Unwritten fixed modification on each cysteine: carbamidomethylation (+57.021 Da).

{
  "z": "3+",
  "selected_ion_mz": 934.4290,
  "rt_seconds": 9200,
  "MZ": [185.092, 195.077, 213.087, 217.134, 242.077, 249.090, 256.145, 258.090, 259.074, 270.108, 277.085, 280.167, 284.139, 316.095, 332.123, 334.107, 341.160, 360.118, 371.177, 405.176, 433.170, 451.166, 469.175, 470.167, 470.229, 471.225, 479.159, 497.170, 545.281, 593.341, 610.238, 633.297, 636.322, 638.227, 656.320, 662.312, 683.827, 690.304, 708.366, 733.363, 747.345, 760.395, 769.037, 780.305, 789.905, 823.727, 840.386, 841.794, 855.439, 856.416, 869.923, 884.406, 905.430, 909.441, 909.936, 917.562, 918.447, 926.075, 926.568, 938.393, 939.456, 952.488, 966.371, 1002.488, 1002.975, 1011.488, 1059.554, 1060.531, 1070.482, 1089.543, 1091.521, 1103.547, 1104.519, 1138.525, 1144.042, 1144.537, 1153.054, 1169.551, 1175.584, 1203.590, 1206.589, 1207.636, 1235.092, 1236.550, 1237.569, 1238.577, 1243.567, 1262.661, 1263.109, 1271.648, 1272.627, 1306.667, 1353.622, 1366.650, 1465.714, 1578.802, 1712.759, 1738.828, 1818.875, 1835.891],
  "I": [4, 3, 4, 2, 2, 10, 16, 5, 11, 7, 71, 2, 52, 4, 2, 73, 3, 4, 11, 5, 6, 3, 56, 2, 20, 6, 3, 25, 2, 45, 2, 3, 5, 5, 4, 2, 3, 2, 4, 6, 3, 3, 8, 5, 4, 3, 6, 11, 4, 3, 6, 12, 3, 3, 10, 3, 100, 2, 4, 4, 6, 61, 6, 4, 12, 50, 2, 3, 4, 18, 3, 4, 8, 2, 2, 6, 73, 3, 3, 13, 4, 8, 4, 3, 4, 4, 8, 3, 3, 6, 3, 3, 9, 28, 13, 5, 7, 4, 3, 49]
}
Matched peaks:
m/z 213.087: b2-CH4SO
m/z 249.090: a2
m/z 256.145: internal PW-CO
m/z 258.090: internal PC
m/z 259.074: b2-H2O
m/z 270.108: b3-CH4SO
m/z 277.085: b2
m/z 284.139: internal PW
m/z 316.095: b3-H2O
m/z 334.107: b3
m/z 371.177: internal PCL
m/z 433.170: b4-CH4SO
m/z 469.175: a4
m/z 479.159: b4-H2O
m/z 497.170: b4
m/z 545.281: y9++
m/z 593.341: y5
m/z 683.827: y11++
m/z 708.366: y6
m/z 733.363: y12++
m/z 747.345: internal PCLVYN
m/z 780.305: b6
m/z 789.905: y13++
m/z 840.386: internal PWWPCL
m/z 855.439: y7
m/z 869.923: y14++
m/z 909.441: y15-H2O++
m/z 909.936: y15-NH3++
m/z 918.447: y15++
m/z 952.488: y8
m/z 966.371: b7
m/z 1002.488: y16-H2O++
m/z 1002.975: y16-NH3++
m/z 1011.488: y16++
m/z 1089.543: y9
m/z 1104.519: y17++
m/z 1144.042: y18-H2O++
m/z 1144.537: y18-NH3++
m/z 1153.054: y18++
m/z 1203.590: y10
m/z 1263.109: y20++
m/z 1366.650: y11
m/z 1465.714: y12
m/z 1578.802: y13
m/z 1738.828: y14
m/z 1818.875: y15-NH3
m/z 1835.891: y15
Best match: M(+15.99)EGYPWWPCLVYNHPFDGTFIR
Probability: 99%
Not ruled out: none found
Modified residues: oxidation on M1 | Monoisotopic mass: 2800.2566 Da | Source protein: DNA mismatch repair protein Msh6 (MSH6, P52701) | Protein positions: 100-121 | Organism: Homo sapiens | Order not shown by the fragments: M1-E2, G18-R22

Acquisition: Sampled organism(s): Homo sapiens. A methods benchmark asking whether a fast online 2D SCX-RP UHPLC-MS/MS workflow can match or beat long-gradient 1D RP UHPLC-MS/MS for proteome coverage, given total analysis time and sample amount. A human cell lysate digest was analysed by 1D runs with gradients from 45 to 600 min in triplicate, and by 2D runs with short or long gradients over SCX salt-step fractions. Experimental condition: run type: fraction series; material: cell lysate tryptic digest; method: 2D SCX-RP UHPLC-MS/MS, long gradients; fraction: SCX 100 mM salt step. Protein digestion was performed with trypsin. Note that fragmentation was by HCD.